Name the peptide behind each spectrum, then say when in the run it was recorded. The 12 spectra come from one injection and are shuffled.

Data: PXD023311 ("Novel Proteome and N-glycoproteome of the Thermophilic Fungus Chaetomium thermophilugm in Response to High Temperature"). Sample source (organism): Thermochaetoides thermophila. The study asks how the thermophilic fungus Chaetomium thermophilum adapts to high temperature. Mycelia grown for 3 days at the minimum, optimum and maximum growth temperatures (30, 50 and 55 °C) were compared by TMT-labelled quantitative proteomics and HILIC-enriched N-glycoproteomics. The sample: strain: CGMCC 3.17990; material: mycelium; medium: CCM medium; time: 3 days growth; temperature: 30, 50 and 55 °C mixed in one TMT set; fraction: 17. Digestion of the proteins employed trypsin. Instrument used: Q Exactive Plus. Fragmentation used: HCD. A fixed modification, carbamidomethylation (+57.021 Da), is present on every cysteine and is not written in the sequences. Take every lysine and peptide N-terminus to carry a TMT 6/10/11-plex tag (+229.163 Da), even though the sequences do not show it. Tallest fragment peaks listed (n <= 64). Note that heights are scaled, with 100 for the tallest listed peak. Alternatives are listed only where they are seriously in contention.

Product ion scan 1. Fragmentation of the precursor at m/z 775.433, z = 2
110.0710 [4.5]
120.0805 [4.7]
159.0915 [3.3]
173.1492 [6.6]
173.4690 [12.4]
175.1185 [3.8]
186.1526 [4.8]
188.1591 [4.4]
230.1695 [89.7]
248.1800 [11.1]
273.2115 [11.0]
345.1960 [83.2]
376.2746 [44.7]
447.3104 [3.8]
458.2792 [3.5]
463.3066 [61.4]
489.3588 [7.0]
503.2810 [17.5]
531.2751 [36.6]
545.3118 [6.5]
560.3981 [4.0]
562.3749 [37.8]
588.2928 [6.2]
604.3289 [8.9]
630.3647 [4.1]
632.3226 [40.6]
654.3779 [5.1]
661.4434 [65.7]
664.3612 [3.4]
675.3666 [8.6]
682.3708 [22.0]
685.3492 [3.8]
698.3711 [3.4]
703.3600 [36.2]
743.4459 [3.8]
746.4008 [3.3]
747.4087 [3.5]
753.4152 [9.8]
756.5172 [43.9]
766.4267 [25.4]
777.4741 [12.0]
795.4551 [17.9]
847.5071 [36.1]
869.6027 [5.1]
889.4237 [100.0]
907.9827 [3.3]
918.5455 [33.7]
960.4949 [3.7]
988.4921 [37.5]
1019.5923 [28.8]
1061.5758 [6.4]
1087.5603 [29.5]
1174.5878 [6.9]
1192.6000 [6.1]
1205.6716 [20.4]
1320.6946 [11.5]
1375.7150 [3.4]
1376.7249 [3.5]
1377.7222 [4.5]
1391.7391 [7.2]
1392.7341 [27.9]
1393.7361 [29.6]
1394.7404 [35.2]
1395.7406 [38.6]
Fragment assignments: b6 = 889.4237; intact tag = 230.1695; b1 = 345.1960; y4 = 661.4434; y2 = 463.3066; y1 = 376.2746; b3 = 632.3226; y3 = 562.3749; b7 = 988.4921; b2 = 531.2751; b4 = 703.3600; y6 = 847.5071; y7 = 918.5455; b8 = 1087.5603; y8 = 1019.5923; prec-H2O^2 = 766.4267; y9 = 1205.6716; a2 = 503.2810; a3 = 604.3289; a4 = 675.3666; b9 = 1174.5878; b4-H2O = 685.3492; a7 = 960.4949; W immonium = 159.0915
Sequences that fit: {"DWTAADVVSK": 0.99}
RT (min): 23.1

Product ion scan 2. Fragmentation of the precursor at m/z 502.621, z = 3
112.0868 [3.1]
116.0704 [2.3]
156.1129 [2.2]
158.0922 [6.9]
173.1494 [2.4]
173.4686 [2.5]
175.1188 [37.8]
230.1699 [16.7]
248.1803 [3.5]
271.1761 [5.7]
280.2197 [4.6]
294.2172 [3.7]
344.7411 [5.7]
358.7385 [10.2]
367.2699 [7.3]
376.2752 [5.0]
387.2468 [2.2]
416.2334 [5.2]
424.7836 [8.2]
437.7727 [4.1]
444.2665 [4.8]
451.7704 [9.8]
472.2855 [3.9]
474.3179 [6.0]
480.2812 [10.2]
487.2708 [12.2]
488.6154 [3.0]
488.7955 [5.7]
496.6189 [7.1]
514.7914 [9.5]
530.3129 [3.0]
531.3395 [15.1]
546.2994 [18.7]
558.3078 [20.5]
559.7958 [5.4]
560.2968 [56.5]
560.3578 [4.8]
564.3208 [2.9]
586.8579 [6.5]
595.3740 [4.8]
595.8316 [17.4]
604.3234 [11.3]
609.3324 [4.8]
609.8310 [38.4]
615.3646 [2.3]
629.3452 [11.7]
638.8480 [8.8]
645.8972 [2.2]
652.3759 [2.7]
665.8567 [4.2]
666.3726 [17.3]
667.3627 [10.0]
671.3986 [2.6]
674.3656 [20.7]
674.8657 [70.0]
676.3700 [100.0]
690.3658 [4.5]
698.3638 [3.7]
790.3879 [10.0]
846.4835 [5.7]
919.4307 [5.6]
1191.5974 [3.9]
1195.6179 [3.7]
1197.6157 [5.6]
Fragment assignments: b6^2 = 560.2968; b7^2 = 609.8310; y1 = 175.1188; b8^2 = 666.3726; intact tag = 230.1699; y5 = 604.3234; b2^2 = 358.7385; b5^2 = 480.2812; y7 = 790.3879; b4^2 = 451.7704; prec-H2O^3 = 496.6189; y1-NH3 = 158.0922; y2-NH3 = 271.1761; y8 = 919.4307; b1^2 = 294.2172; R-NH3 immonium = 112.0868; b3^2 = 387.2468
Sequences that fit: {"KEGEGCVLR": 0.99}
RT (min): 10.8

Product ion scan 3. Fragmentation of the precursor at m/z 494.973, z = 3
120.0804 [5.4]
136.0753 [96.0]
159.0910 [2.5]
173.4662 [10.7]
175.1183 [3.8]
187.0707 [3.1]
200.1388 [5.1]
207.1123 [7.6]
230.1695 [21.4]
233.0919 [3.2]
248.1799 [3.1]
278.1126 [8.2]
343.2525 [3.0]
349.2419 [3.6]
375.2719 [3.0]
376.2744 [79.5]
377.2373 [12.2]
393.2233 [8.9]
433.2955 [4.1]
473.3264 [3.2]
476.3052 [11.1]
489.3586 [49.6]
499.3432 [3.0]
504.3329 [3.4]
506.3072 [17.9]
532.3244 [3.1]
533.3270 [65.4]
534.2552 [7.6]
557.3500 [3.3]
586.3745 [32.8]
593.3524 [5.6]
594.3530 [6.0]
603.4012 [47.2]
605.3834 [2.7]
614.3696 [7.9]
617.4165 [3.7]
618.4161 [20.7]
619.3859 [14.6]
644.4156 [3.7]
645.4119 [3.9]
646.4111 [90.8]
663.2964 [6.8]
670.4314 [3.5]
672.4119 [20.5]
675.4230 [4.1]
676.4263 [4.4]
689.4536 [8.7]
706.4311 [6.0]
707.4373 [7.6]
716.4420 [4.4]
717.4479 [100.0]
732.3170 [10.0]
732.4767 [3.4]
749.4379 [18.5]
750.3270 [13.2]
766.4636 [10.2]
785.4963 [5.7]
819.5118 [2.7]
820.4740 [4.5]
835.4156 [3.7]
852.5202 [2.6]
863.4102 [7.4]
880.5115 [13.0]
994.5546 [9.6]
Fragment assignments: b5 = 717.4479; Y immonium = 136.0753; b4 = 646.4111; y1 = 376.2744; b3 = 533.3270; y2 = 489.3586; y3 = 603.4012; y3-NH3 = 586.3745; intact tag = 230.1695; a4 = 618.4161; y4-NH3 = 749.4379; b6 = 880.5115; b1 = 377.2373; b2 = 476.3052; y4 = 766.4636; b7 = 994.5546; a5 = 689.4536; YN internal = 278.1126; F immonium = 120.0804; y5-NH3 = 820.4740; a1 = 349.2419; a6 = 852.5202
Sequences that fit: {"FVGLAYNLK": 0.99}
RT (min): 29.7

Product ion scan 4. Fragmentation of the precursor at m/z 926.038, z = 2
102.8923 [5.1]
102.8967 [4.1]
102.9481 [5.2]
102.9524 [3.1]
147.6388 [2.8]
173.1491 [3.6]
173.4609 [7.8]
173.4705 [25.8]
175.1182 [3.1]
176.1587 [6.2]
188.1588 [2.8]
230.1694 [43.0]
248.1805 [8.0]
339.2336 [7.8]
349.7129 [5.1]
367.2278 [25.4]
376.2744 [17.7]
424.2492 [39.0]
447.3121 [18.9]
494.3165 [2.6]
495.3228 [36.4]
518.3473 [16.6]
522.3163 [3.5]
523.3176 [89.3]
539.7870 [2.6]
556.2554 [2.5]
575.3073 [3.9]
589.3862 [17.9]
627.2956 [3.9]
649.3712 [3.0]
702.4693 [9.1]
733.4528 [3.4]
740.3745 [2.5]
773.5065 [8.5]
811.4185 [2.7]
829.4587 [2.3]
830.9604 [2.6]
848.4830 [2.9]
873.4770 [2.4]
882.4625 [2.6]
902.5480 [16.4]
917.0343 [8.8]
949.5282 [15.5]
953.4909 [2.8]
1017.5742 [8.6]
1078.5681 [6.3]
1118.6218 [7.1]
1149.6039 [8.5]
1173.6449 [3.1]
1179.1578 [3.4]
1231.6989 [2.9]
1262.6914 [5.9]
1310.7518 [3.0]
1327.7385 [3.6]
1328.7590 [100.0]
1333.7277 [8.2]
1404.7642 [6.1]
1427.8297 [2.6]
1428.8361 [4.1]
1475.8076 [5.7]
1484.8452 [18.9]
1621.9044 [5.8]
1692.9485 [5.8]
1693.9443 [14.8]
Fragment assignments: y11 = 1328.7590; b3 = 523.3176; intact tag = 230.1694; b2 = 424.2492; a3 = 495.3228; b1 = 367.2278; y2 = 447.3121; y13 = 1484.8452; y4 = 589.3862; y1 = 376.2744; y3 = 518.3473; y7 = 902.5480; b7 = 949.5282; y5 = 702.4693; prec-H2O^2 = 917.0343; y8 = 1017.5742; y6 = 773.5065; b9 = 1149.6039; b11 = 1333.7277; a1 = 339.2336; y9 = 1118.6218; b8 = 1078.5681; b12 = 1404.7642; b10 = 1262.6914; b13 = 1475.8076; y12 13C = 1428.8361; PLTDEA internal = 627.2956; b9^2 = 575.3073; b5 = 733.4528; y11-H2O = 1310.7518; y10 = 1231.6989; y12 = 1427.8297; b8^2 = 539.7870; PLTDE internal = 556.2554
Sequences that fit: {"HGVPLTDEALAAAK": 0.99}
RT (min): 19.5

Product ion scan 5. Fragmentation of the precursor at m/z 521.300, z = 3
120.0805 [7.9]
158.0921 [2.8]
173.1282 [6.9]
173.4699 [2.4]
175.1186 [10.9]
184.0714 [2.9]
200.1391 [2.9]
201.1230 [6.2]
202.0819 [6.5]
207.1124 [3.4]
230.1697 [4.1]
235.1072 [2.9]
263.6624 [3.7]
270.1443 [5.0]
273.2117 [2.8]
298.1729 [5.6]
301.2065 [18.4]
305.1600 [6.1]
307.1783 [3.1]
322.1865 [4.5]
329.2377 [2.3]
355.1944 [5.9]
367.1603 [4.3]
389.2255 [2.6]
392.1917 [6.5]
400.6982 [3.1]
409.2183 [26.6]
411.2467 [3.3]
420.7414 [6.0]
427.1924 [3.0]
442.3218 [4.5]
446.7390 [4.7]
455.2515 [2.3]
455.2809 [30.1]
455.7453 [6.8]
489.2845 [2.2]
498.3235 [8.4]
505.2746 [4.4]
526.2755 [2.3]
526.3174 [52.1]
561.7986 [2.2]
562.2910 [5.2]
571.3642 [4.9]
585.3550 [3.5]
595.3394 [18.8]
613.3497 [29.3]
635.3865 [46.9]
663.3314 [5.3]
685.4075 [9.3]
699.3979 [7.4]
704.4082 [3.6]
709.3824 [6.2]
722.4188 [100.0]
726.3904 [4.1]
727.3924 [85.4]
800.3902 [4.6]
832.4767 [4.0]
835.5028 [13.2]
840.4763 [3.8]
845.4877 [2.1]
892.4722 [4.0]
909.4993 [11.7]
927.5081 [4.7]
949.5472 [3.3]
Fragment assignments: y6 = 722.4188; b6 = 727.3924; b4 = 526.3174; y5 = 635.3865; b3 = 455.2809; b5 = 613.3497; y3 = 409.2183; b5-H2O = 595.3394; b1 = 301.2065; y7 = 835.5028; b8-H2O = 909.4993; y1 = 175.1186; a4 = 498.3235; F immonium = 120.0805; a6 = 699.3979; LS-CO internal = 173.1282; y3-NH3 = 392.1917; SN internal = 202.0819; b6-H2O = 709.3824; LS internal = 201.1230; y2-NH3 = 305.1600; b8 = 927.5081; y2 = 322.1865; y4-NH3 = 505.2746; intact tag = 230.1697; b7 = 840.4763; y6-H2O = 704.4082; a5 = 585.3550; SF-CO internal = 207.1124; y8 = 949.5472; PGASN internal = 427.1924; SN-H2O internal = 184.0714; SF internal = 235.1072; y1-NH3 = 158.0921; a1 = 273.2117
Sequences that fit: {"APGASNLSILSFR": 0.99}
RT (min): 28.2

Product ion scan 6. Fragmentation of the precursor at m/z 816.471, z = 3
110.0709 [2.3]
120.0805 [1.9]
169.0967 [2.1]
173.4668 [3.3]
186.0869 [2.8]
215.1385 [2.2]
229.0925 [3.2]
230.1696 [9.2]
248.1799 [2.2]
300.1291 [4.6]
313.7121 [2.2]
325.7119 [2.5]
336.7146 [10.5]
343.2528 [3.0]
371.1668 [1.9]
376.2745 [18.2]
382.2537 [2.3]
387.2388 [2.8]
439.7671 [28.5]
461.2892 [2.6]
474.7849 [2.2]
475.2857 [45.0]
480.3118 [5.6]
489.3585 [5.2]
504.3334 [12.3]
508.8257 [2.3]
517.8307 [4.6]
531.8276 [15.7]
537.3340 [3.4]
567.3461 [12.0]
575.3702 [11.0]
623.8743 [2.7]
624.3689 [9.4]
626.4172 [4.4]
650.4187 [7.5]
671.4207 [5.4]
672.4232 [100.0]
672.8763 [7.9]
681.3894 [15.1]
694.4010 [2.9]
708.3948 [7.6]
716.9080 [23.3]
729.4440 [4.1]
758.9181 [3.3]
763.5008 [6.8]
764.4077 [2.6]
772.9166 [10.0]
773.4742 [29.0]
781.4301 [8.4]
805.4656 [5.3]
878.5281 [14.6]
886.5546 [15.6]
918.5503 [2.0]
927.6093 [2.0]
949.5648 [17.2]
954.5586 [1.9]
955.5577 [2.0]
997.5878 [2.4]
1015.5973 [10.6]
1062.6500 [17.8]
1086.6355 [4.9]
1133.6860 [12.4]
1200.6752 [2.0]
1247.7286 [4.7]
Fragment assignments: y4 = 672.4232; b7^2 = 475.2857; y5 = 773.4742; b6^2 = 439.7671; b12^2 = 716.9080; y1 = 376.2745; b8 = 1062.6500; b7 = 949.5648; b8^2 = 531.8276; y6 = 886.5546; b11^2 = 681.3894; b6 = 878.5281; b9 = 1133.6860; y2 = 504.3334; b9^2 = 567.3461; y3 = 575.3702; y7 = 1015.5973; y4^2 = 336.7146; b13-NH3^2 = 772.9166; b10^2 = 624.3689; intact tag = 230.1696; b13^2 = 781.4301; b11-NH3^2 = 672.8763; b12-NH3^2 = 708.3948; b4 = 650.4187; b5 = 763.5008; b2 = 480.3118; y8 = 1086.6355; b10 = 1247.7286; ANN internal = 300.1291; b3 = 537.3340; NN internal = 229.0925; b1 = 343.2528; y5^2 = 387.2388; AN internal = 186.0869; b4^2 = 325.7119; y7-H2O = 997.5878; H immonium = 110.0709; b5^2 = 382.2537; LT internal = 215.1385; PA internal = 169.0967; y9 = 1200.6752; ANNA internal = 371.1668
Sequences that fit: {"LHGLLDALANNAELTPAQK": 0.99}
RT (min): 31.2

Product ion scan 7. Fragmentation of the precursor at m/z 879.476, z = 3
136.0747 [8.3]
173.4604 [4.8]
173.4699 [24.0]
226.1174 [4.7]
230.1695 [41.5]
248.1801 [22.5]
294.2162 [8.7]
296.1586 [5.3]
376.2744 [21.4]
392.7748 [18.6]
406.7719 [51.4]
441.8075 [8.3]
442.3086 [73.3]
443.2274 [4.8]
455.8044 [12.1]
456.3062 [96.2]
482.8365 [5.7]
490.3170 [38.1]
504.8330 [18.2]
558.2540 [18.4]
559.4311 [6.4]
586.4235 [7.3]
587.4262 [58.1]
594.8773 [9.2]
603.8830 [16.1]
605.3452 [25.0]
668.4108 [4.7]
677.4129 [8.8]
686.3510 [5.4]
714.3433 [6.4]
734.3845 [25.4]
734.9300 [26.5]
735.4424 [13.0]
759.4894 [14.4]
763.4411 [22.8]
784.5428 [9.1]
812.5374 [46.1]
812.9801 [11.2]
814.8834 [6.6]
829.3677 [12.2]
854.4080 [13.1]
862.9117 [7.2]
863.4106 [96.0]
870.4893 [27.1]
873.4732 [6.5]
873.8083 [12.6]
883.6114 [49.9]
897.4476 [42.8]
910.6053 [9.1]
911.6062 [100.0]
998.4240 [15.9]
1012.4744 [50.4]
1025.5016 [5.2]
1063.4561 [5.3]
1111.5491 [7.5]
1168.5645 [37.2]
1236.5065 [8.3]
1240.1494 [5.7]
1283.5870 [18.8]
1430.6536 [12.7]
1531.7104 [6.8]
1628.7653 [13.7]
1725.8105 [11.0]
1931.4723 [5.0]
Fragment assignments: b4 = 911.6062; b4^2 = 456.3062; y13^2 = 863.4106; b1 = 587.4262; b3^2 = 406.7719; y6 = 1012.4744; a4 = 883.6114; b3 = 812.5374; y5 = 897.4476; intact tag = 230.1695; y2 = 490.3170; y8 = 1168.5645; b12^2 = 870.4893; b9^2 = 734.9300; y4 = 734.3845; y3 = 605.3452; b10^2 = 763.4411; y1 = 376.2744; y9 = 1283.5870; PPTFD internal = 558.2540; b5^2 = 504.8330; b7^2 = 603.8830; y12 = 1628.7653; y13-H2O^2 = 854.4080; y10 = 1430.6536; prec-H2O^3 13C = 873.8083; b11^2 = 812.9801; y13 = 1725.8105; b7-H2O^2 = 594.8773; a3 = 784.5428; b8^2 = 677.4129; b1^2 = 294.2162; Y immonium = 136.0747; y7 = 1111.5491; y11 = 1531.7104; y12^2 = 814.8834; prec-H2O^3 = 873.4732; a1 = 559.4311; PPT internal = 296.1586; y16^2 = 1025.5016; PPTF internal = 443.2274; b8-H2O^2 = 668.4108; PQ internal = 226.1174
Sequences that fit: {"KPQVPPTFDGVDYEDNK": 0.99}
RT (min): 21.0

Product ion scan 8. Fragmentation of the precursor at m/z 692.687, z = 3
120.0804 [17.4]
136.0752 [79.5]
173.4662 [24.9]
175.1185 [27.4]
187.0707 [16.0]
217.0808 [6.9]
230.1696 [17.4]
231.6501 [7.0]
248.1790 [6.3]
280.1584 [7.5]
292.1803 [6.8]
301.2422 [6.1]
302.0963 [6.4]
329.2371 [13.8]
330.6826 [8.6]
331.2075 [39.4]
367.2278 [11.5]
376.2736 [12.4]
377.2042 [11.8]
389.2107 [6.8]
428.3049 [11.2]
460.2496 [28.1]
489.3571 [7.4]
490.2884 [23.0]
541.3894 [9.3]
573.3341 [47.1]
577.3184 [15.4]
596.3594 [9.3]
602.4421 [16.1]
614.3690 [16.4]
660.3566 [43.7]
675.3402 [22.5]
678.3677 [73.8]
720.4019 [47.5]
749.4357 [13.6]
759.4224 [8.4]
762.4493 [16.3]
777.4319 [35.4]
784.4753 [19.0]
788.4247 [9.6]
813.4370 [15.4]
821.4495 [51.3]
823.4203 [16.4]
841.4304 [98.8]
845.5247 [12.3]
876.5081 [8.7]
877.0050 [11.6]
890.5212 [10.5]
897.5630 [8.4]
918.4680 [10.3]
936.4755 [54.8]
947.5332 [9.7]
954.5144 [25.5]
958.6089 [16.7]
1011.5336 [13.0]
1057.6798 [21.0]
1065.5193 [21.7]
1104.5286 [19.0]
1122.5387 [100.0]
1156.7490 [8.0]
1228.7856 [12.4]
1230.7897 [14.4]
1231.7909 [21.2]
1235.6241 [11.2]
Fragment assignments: y10 = 1122.5387; b5 = 841.4304; Y immonium = 136.0752; b4 = 678.3677; y8 = 936.4755; y7 = 821.4495; y6 = 720.4019; y5 = 573.3341; b4-H2O = 660.3566; y3 = 331.2075; b5-CH4SO = 777.4319; y4 = 460.2496; y1 = 175.1185; b6 = 954.5144; b2 = 490.2884; y9 = 1065.5193; y10-H2O = 1104.5286; intact tag = 230.1696; F immonium = 120.0804; b5-H2O = 823.4203; b4-CH4SO = 614.3690; GE internal = 187.0707; b3 = 577.3184; a5 = 813.4370; b7 = 1011.5336; b1 = 377.2042; y11 = 1235.6241; b6-CH4SO = 890.5212; y8-H2O = 918.4680; b7-CH4SO = 947.5332; DT internal = 217.0808; GED internal = 302.0963
Sequences that fit: {"M[Oxidation]ISTYLGEDTFLEGVR": 0.99}
Probable second peptide in the scan: VVIQDLLK (2+, m/z 693.46): y1 = 376.2736; b2 = 428.3049; y2 = 489.3571; b3 = 541.3894; y3 = 602.4421; b5 = 784.4753; y5 = 845.5247; b6 = 897.5630; y6 = 958.6089; y7 = 1057.6798
RT (min): 31.2

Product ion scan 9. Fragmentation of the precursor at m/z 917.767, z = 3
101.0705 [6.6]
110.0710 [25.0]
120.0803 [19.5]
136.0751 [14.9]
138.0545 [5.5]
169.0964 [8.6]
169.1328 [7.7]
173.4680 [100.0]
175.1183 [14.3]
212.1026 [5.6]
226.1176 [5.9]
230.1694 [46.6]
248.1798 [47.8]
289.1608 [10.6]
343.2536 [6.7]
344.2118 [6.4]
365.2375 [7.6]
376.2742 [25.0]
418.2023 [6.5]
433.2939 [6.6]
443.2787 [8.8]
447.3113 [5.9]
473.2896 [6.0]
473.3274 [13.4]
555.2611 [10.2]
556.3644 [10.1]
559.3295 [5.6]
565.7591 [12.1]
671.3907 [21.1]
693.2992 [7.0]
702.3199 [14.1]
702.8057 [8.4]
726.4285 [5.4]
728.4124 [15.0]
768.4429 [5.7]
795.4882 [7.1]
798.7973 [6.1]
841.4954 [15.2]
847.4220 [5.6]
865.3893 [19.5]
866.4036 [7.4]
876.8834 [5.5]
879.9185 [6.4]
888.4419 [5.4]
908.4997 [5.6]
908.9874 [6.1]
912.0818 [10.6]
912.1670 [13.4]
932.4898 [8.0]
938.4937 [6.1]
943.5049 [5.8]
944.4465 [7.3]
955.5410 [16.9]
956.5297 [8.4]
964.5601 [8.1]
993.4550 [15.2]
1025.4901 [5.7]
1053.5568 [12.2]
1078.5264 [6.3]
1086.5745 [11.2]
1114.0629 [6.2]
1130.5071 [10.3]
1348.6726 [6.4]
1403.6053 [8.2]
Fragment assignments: intact tag = 230.1694; H immonium = 110.0710; b4 = 671.3907; F immonium = 120.0803; y7 = 865.3893; b7 = 955.5410; y8 = 993.4550; b6 = 841.4954; b5 = 728.4124; Y immonium = 136.0751; y1 = 175.1183; y9^2 = 565.7591; b8 = 1086.5745; prec-NH3^3 = 912.0818; y3 = 289.1608; y9 = 1130.5071; y5 = 555.2611; b3 = 556.3644; b2 = 443.2787; y12 = 1403.6053; y12-H2O^2 = 693.2992; Q immonium = 101.0705; y4 = 418.2023; b1 = 344.2118; b10 = 1348.6726; b14^2 = 879.9185
Sequences that fit: {"NVLDGLNMFDGTDHQYFHEGGR": 0.90}
RT (min): 28.4

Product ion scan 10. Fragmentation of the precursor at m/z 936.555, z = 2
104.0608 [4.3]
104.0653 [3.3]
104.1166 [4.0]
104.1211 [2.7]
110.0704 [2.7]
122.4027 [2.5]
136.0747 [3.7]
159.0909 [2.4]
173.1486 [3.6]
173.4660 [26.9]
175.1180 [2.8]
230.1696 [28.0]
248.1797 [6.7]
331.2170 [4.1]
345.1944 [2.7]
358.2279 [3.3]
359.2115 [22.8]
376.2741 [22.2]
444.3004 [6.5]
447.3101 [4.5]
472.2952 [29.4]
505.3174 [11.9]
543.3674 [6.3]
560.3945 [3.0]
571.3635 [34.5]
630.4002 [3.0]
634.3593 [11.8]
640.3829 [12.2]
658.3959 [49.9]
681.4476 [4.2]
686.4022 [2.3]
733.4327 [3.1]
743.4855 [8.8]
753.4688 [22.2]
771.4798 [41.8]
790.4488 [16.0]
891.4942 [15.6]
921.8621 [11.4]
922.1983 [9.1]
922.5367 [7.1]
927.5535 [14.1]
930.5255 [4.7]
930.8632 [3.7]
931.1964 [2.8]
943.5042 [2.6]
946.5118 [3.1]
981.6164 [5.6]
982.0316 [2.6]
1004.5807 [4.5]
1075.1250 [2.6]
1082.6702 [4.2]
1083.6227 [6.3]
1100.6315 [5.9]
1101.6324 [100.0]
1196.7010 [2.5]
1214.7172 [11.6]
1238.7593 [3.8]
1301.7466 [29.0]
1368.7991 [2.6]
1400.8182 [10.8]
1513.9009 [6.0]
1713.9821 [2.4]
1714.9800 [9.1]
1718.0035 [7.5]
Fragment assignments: y8 = 1101.6324; b4 = 658.3959; b5 = 771.4798; b3 = 571.3635; b2 = 472.2952; y10 = 1301.7466; intact tag = 230.1696; b1 = 359.2115; y1 = 376.2741; b5-H2O = 753.4688; y5 = 790.4488; y6 = 891.4942; prec-H2O^2 = 927.5535; b4-H2O = 640.3829; y2 = 505.3174; y3 = 634.3593; y9 = 1214.7172; y11 = 1400.8182; a5 = 743.4855; a2 = 444.3004; y8-H2O = 1083.6227; a3 = 543.3674; y12 = 1513.9009; b7 = 981.6164; y7 = 1004.5807; b8 = 1082.6702; a1 = 331.2170; b10 = 1238.7593; y4 = 733.4327; a4 = 630.4002; y9-H2O = 1196.7010
Sequences that fit: {"ELVSLPLTGVEEK": 0.99}
RT (min): 29.3

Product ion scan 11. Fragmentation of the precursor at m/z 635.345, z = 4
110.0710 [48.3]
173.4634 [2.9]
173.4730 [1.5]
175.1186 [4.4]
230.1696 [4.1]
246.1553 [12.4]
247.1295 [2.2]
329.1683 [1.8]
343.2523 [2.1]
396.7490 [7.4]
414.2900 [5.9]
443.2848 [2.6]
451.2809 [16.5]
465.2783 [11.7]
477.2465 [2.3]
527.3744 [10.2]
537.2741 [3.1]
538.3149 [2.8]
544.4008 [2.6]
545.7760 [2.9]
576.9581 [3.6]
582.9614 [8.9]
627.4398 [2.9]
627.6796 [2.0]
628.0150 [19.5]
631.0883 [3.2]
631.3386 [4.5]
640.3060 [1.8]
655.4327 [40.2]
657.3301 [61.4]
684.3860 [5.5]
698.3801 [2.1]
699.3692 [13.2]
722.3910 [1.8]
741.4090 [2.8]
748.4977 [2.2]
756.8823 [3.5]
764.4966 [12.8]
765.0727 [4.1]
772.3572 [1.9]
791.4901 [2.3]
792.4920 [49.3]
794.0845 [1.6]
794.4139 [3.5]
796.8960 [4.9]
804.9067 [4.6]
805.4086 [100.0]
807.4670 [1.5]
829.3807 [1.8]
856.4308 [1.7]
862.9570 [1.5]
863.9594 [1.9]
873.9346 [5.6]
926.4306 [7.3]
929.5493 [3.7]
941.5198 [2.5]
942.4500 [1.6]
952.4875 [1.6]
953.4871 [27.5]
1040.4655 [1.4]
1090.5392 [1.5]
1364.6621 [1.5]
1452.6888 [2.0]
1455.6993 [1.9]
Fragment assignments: y13^2 = 805.4086; y6 = 657.3301; b5 = 792.4920; H immonium = 110.0710; b4 = 655.4327; b13^3 = 628.0150; y11^2 = 699.3692; a5 = 764.4966; y2 = 246.1553; b6^2 = 465.2783; b3 = 527.3744; y14^3 = 582.9614; b5^2 = 396.7490; y9 = 926.4306; b2 = 414.2900; y14^2 = 873.9346; PDKN internal = 684.3860; y13-NH3^2 = 796.8960; prec-NH3^4 13C = 631.3386; y1 = 175.1186; intact tag = 230.1696; b17^3 = 765.0727; b6 = 929.5493; y12^2 = 756.8823; prec-NH3^4 = 631.0883; y13^3 = 537.2741; a4 = 627.4398; b10^3 = 538.3149; b13^2 = 941.5198; b15^3 = 698.3801; b1 = 343.2523; y7 = 772.3572; y8 = 829.3807; y6-NH3 = 640.3060; y6^2 = 329.1683; y10 = 1040.4655
Sequences that fit: {"LAIQHHPDKNPGDPNAEAR": 0.99}
RT (min): 10.0

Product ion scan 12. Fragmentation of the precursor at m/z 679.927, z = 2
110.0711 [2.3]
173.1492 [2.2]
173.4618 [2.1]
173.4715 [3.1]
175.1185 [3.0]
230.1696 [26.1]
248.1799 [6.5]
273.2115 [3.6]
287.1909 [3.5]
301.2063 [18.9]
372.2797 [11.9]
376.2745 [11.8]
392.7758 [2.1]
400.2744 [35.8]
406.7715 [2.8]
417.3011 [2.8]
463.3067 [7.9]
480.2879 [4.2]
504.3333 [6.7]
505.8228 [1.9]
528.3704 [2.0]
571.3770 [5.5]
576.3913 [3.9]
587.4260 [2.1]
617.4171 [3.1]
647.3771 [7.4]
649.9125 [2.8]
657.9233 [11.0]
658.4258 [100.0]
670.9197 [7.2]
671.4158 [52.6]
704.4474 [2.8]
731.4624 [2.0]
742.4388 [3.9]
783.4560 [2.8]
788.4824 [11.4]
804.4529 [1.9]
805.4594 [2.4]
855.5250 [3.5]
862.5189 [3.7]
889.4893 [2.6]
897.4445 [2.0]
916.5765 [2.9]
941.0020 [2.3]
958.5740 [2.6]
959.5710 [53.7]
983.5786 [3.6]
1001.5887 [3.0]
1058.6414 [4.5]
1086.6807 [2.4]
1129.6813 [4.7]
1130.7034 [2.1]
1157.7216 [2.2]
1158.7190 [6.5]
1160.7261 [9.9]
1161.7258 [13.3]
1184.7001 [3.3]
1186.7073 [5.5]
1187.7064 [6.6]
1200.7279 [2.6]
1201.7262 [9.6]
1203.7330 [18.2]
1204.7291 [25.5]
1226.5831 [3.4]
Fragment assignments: y7 = 959.5710; prec-NH3^2 = 671.4158; b2 = 400.2744; intact tag = 230.1696; b1 = 301.2063; a2 = 372.2797; y1 = 376.2745; y2 = 463.3067; prec-H2O^2 = 670.9197; y8 = 1058.6414; y7^2 = 480.2879; y3 = 576.3913; y6 = 862.5189; b8 = 983.5786; a1 = 273.2115; b6 = 783.4560; y4 = 704.4474
Sequences that fit: {"AVPGTQISK": 0.90}
RT (min): 15.5